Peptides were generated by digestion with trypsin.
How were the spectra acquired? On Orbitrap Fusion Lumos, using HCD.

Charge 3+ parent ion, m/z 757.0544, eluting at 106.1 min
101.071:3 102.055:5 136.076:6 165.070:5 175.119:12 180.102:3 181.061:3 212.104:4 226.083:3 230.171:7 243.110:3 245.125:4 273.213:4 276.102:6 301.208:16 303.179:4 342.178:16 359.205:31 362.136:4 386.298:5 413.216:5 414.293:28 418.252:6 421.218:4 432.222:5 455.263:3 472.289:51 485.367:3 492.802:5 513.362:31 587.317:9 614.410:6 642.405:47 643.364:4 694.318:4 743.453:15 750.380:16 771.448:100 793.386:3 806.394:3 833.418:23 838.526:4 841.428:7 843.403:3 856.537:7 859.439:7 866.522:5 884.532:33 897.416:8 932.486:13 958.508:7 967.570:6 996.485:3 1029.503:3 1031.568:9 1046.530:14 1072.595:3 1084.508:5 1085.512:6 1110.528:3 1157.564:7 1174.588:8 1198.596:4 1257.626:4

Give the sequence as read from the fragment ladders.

Precursor at m/z 757.0544 and 3+, hence neutral mass 2268.141 Da.

The y ladder begins at 19.018 (water plus a proton) and is read from the C-terminus:
y1 175.119: +156.101 = R
y3 359.205: +184.086 = a mass that would fit P + S
y4 472.289: +113.084 = L/I
y5 587.317: +115.028 = D
y6 750.380: +163.063 = Y
y7 897.416: +147.036 = M(+15.99)
y8 996.485: +99.069 = V
y9 1110.528: +114.043 = N
The last y ion falls 1158.62 short of MH+, which corresponds to residues not identified by this step

b series, N-terminal end first, starting from the mass of a proton (1.007):
b1 301.208: +300.201 = A with the terminal +229.16
b2 414.293: +113.085 = L/I
b3 513.362: +99.069 = V
b4 642.405: +129.043 = E
b5 771.448: +129.043 = E
b6 884.532: +113.084 = L/I
b7 1031.568: +147.036 = M(+15.99)

Between the cleavages of b 1031.568 and y 1110.528, by the precursor mass: 128.06 = Q

So far the sequence reads (tmt)-ALVEELM(ox)QNVM(ox)YDL{184.086}R, with masses in place of the unread parts. L stands for leucine or isoleucine, which have the same mass.

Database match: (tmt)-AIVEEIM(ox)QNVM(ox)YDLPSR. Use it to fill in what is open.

184.086 Da is PS, whose residues add up to 184.085.
The whole peptide comes to 2268.133 Da, against 2268.141 measured.

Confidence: confident, 99%
Assignments:
  101.071 immonium Q
  102.055 immonium E
  136.076 immonium Y
  175.119 y1
  230.171 intact tag
  243.110 QN internal
  245.125 y2-NH3
  273.213 a1
  276.102 M(ox)Q internal
  301.208 b1
  342.178 y3-NH3
  359.205 y3
  386.298 a2
  414.293 b2
  455.263 y4-NH3
  472.289 y4
  485.367 a3
  513.362 b3
  587.317 y5
  614.410 a4
  642.405 b4
  743.453 a5
  750.380 y6
  771.448 b5
  833.418 y7-CH4SO
  856.537 a6
  866.522 b6-H2O
  884.532 b6
  897.416 y7
  932.486 y8-CH4SO
  967.570 b7-CH4SO
  996.485 y8
  1031.568 b7
  1046.530 y9-CH4SO
  1110.528 y9
  1174.588 y10-CH4SO
Further peaks fit a co-eluting peptide: (tmt)-TSPQESVILYQVFDEQR, 3+, precursor 756.73. Ions: y2 303.179, b2 418.252, y3 432.222, b4 643.364, y5 694.318, y6 793.386, b6 859.439, b7 958.508, y8 1084.508